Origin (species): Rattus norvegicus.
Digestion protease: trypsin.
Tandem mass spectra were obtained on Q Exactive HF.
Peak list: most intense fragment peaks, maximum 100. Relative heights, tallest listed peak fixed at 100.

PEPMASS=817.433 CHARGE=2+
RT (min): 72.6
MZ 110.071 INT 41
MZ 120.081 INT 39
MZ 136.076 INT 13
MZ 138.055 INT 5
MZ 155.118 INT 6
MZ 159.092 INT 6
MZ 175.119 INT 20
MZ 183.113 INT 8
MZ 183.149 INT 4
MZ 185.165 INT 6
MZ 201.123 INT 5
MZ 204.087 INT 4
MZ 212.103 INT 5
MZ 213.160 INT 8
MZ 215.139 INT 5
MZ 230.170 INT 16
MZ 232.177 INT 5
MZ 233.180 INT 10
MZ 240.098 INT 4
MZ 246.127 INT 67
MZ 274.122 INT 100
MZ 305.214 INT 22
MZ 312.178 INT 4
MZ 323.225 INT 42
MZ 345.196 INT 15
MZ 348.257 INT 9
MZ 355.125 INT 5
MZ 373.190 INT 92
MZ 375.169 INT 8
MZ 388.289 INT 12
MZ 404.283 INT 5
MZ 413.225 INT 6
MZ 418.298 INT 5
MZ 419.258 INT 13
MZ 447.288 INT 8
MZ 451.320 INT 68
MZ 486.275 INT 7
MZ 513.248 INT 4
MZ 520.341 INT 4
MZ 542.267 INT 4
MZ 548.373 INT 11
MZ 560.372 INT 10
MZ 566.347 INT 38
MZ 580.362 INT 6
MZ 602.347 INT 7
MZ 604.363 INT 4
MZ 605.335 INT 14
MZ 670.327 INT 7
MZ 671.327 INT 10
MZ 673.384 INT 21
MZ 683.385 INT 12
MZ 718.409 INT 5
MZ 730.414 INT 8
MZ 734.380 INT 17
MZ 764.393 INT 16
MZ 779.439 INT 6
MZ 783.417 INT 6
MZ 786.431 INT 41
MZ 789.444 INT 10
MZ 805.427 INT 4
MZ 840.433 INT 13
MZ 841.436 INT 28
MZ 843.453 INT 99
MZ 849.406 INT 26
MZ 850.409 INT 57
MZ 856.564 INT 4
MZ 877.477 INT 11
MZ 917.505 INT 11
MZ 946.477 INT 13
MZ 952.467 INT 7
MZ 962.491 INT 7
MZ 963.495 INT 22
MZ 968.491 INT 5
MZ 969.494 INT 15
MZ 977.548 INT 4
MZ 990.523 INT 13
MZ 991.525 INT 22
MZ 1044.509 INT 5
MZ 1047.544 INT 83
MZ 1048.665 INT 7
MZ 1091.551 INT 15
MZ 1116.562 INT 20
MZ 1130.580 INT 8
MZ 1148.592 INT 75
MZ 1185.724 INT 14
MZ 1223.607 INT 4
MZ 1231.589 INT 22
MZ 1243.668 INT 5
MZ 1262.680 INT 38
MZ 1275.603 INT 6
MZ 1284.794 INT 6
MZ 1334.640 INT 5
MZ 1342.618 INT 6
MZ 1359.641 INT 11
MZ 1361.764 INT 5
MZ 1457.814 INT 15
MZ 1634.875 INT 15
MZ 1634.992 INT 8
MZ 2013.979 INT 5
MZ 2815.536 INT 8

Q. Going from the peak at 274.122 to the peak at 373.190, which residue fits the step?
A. The gap amounts to 99.068; the matching residue is valine (V) at residue mass 99.068.

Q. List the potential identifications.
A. C(cam)LVLTGFGGYDK(tmtpro)
Reliability: 0.99

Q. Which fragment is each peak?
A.
451.320: y1+
566.347: y2+
786.431: y4+
843.453: y5+
990.523: y6+
1047.544: y7+
1148.592: y8+
274.122: b2+
373.190: b3+
486.275: b4+
1130.580: y8-H2O+
1243.668: y9-H2O+
246.127: a2+
345.196: a3+
185.165: internal LV-CO
213.160: internal LV
215.139: internal LT
120.081: Imm-F
136.076: Imm-Y
305.214: cleaved tag

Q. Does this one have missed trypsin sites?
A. Missed sites: 0.